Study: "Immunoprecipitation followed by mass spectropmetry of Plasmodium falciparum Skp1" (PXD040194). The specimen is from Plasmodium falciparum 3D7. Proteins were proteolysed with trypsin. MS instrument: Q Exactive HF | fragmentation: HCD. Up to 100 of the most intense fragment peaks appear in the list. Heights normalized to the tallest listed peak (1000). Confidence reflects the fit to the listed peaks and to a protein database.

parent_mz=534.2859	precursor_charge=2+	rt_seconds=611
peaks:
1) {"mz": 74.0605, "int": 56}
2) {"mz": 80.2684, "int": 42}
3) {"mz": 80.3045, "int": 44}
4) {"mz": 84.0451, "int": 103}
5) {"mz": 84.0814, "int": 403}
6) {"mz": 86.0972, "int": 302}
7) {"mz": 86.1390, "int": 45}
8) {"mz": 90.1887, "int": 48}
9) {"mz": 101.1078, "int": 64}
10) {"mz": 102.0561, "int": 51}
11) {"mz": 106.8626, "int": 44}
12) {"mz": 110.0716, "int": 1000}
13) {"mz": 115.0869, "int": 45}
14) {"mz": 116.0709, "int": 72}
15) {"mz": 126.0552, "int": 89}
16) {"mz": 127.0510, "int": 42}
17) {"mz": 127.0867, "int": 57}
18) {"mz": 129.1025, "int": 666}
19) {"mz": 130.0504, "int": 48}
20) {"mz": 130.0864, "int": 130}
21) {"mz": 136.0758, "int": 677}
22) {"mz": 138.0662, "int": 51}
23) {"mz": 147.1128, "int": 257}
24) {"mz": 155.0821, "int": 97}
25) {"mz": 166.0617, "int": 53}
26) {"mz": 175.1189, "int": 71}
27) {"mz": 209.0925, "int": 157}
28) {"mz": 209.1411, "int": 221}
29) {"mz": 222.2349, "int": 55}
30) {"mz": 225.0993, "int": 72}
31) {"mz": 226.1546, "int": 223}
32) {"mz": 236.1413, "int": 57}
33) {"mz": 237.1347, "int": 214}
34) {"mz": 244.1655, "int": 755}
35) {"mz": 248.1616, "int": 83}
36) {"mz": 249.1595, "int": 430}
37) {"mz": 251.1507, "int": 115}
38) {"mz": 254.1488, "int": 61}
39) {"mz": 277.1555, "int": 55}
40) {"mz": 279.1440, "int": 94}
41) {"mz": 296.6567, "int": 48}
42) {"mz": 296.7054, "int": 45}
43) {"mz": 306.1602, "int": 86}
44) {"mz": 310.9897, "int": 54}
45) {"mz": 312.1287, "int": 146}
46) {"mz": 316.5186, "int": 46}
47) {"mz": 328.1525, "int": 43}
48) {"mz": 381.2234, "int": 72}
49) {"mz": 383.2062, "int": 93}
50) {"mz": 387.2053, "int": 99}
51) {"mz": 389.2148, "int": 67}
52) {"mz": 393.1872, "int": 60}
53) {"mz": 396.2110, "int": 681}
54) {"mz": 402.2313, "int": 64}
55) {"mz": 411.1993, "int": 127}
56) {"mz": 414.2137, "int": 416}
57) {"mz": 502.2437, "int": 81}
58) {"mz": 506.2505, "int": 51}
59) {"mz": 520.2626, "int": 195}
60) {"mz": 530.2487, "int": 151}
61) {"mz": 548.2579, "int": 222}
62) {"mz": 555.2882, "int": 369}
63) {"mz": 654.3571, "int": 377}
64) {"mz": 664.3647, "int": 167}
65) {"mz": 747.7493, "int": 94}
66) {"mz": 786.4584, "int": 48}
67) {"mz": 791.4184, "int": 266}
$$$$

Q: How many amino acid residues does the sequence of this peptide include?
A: Peptide length = 9 residues.

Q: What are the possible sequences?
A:
1) YIHVSSHPK (99%)

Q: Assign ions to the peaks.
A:
* 110.0716 = imm. H
* 244.1655 = y2
* 396.2110 = y7++
* 136.0758 = imm. Y
* 129.1025 = y1-H2O
* 249.1595 = a2
* 414.2137 = b3
* 84.0814 = imm. K-NH3
* 654.3571 = y6
* 555.2882 = y5
* 86.0972 = imm. L/I
* 791.4184 = y7
* 147.1128 = y1
* 226.1546 = y2-H2O
* 209.1411 = HV-CO internal
* 237.1347 = HV internal
* 312.1287 = SSH internal
* 130.0864 = y1-NH3
* 411.1993 = HVSS internal
* 251.1507 = IH internal
* 387.2053 = y7-H2O++
* 381.2234 = y3
* 225.0993 = SH internal
* 101.1078 = imm. K
* 277.1555 = b2

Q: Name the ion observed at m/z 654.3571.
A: For m/z 654.3571, the assignment is y6: the last 6 residues (VSSHPK), charge 1+.